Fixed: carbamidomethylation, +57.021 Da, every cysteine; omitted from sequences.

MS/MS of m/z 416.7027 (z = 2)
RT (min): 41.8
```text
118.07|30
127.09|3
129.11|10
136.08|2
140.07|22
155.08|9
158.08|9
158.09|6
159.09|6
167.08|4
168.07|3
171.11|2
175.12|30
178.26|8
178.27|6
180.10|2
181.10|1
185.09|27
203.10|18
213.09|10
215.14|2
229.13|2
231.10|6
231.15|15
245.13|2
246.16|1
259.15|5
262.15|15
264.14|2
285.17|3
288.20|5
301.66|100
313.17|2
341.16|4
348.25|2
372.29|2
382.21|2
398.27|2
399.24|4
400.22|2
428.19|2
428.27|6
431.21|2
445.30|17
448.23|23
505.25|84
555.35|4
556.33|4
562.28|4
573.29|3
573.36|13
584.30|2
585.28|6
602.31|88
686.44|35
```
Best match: ETPGWSR [0.99]
PTMs: none
Chemical formula: C36H53N11O12
Calculated monoisotopic mass: 831.3875 Da
Bonds covered: 5 of 6
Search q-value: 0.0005
From protein: Peptidoglycan binding protein (Involved in cell wall degradation) (RHE_CH01507, Q2KA26)
Location: 361-367
Ion assignments: 175.12 y1; 262.15 y2; 448.23 y3; 505.25 y4; 602.31 y5; 301.66 y5^2+; 231.10 b2; 158.09 y1-17; 245.13 y2-17; 431.21 y3-17; 584.30 y5-18; 585.28 y5-17; 213.09 b2-18; 203.10 a2; 127.09 int(PG-28); 155.08 int(PG); 341.16 int(PGW); 428.19 int(PGWS); 159.09 imm W

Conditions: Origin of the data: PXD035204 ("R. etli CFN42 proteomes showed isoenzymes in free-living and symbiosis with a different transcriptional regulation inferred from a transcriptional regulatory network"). Source organism: Rhizobium etli CFN 42. The sample: strain: CFN42; material: bacteroids from root nodules; setting: symbiosis with Phaseolus vulgaris; time: 18 days post-inoculation. The digest was prepared with trypsin. Fragmentation by HCD; spectra measured on LTQ.